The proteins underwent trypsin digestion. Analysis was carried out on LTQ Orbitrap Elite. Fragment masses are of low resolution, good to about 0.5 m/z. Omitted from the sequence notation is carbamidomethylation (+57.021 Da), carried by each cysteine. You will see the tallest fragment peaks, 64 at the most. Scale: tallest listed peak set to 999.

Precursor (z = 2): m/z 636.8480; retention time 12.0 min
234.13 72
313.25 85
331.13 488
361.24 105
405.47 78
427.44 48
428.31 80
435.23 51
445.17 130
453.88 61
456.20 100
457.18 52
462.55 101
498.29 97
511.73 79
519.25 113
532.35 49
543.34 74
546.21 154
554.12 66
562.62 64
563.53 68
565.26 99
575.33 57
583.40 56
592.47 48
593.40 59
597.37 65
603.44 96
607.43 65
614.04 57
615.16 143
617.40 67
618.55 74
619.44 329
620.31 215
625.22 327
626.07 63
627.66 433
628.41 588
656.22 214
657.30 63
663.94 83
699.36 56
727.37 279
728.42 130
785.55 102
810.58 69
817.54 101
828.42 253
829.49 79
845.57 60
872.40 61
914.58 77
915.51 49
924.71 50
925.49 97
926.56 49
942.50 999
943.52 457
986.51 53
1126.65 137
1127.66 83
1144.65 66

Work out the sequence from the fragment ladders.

The precursor appears at m/z 636.8480 with charge 2+; its neutral mass is 1271.681 Da.

y series | from C-terminus | start H2O + H+ (19.018):
y2 234.13: +215.11 = a gap, perhaps K/Q + S, or N + T
y3 331.13: +97.00 = P
y4 445.17: +114.04 = N
y5 546.21: +101.04 = T
y6 617.40: +71.19 = A
y8 817.54: +200.14 = a gap, perhaps A + E, or L/I + S, or T + V
Intact peptide (MH+) less the final y ion: 455.15 = a gap that this step does not resolve

Series: b; read from: N-terminus; start: a proton (1.007):
b(n) 456.20: +455.19 = a gap that this step does not resolve
b(n) 543.34: +87.14 = S
b(n) 656.22: +112.88 = L/I
b(n) 727.37: +71.15 = A
b(n) 828.42: +101.05 = T
b(n) 942.50: +114.08 = N
b(n) 1126.65: +184.15 = a gap, perhaps A + L/I, or P + S
Remaining mass between the last b ion and MH+ - H2O: 128.03 = K/Q

Across the two ladders, b 1126.65 to the complement of y 234.13: 87.08 = S

The steps fix [455.19 Da]SLATNPS(K/Q), where a mass stands for residues that they leave open. Read L as L or I.

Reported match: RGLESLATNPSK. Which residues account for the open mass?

455.19: RGLE, 455.249 by calculation
The whole peptide comes to 1271.683 Da, against 1271.681 measured.

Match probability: 99%
Peak annotations: y2 at 234.13; y3 at 331.13; y4 at 445.17; b4 at 456.20; b5 at 543.34; y5 at 546.21; y6 at 617.40; parent-H2O²⁺ at 627.66; b6 at 656.22; b6+i at 657.30; a7 at 699.36; b7 at 727.37; b7+i at 728.42; y8 at 817.54; b8 at 828.42; b8+i at 829.49; b9-NH3 at 925.49; b9-NH3+i at 926.56; b9 at 942.50; b9+i at 943.52; b11 at 1126.65; b11+i at 1127.66